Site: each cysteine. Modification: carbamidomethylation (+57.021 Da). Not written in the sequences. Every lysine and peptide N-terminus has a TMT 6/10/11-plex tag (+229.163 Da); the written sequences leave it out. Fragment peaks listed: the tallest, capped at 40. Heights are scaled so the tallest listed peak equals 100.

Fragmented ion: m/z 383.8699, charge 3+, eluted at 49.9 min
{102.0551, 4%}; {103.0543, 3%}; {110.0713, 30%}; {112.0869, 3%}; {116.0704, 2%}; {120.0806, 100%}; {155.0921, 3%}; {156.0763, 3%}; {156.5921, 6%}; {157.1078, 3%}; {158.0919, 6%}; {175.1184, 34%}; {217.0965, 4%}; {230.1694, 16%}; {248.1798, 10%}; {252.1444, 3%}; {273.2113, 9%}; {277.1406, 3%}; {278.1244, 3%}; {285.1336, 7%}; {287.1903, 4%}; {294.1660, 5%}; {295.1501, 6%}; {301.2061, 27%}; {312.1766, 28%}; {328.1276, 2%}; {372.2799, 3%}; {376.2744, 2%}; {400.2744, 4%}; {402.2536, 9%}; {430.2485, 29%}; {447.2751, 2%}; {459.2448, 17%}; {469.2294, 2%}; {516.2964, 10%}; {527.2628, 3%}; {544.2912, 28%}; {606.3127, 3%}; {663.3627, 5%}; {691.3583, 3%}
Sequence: AENFFHR
Assignment confidence: 0.99
Formula: C50[13C]4H77N14[15N]O13 | Calculated monoisotopic mass: 1148.5930 Da | Precursor error: -4.4 ppm | Bonds covered: 6 of 6 | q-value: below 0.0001 | From protein: Interferon-induced very large GTPase 1 (Gvin1, Q80SU7) | Position in protein: 345-351 | Protein's organism: Mus musculus | Measured neutral mass: 1148.588 Da | Order not fixed by the main ion series: none
Fragment matches:
102.0551  immonium E
110.0713  immonium H
112.0869  immonium R-17
120.0806  immonium F
156.5921  y2^2+
157.1078  y1-18
158.0919  y1-17
175.1184  y1
230.1694  whole tag
273.2113  a1
285.1336  int(FH)
294.1660  y2-18
295.1501  y2-17
301.2061  b1
312.1766  y2
402.2536  a2
430.2485  b2
459.2448  y3
516.2964  a3
527.2628  b3-17
544.2912  b3
606.3127  y4
663.3627  a4
691.3583  b4

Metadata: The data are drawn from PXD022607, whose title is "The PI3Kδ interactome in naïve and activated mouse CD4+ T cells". Sample source (organism): Mus musculus. For digestion, trypsin was used. Note that the data were acquired on Q Exactive Plus with HCD fragmentation.